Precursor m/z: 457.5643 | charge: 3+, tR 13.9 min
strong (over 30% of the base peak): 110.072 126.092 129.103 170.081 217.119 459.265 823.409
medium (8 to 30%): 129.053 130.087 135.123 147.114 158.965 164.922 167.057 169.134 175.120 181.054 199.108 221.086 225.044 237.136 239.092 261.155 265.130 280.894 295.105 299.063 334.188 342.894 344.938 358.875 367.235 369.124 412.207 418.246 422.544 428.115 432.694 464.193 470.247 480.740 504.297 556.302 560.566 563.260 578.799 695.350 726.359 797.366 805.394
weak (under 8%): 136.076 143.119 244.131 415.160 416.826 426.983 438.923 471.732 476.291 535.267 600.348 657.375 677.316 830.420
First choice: K(+86.00)PVHPNDHVNK
Posterior probability: 0.99
Modified residues: malonylation on K1 | Elemental formula: C59H91N19O19 | Calculated mass: 1369.6739 Da | Error: -2.0 ppm | Cleavages seen: 6 of 10 | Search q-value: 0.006 | Source protein: Fumarate hydratase, mitochondrial (Fh, P97807) | Precursor neutral mass: 1369.671 Da
Fragment annotation:
  110.072 immonium H
  129.103 y1-H2O
  130.087 y1-NH3
  147.114 y1
  244.131 y2-NH3
  261.155 y2
  334.188 int. PVH
  412.207 y7^2
  464.193 int. HPND
  471.732 y8-H2O^2
  480.740 y8^2
  563.260 int. PNDHV
  578.799 y10^2
  726.359 y6
  805.394 y7-H2O
  823.409 y7

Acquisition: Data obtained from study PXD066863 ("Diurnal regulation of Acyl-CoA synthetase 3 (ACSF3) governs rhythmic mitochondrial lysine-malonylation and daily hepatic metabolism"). Organism of origin: Mus musculus. Enzyme used for proteolysis: trypsin. Spectra from Orbitrap Exploris 480, fragmentation method HCD.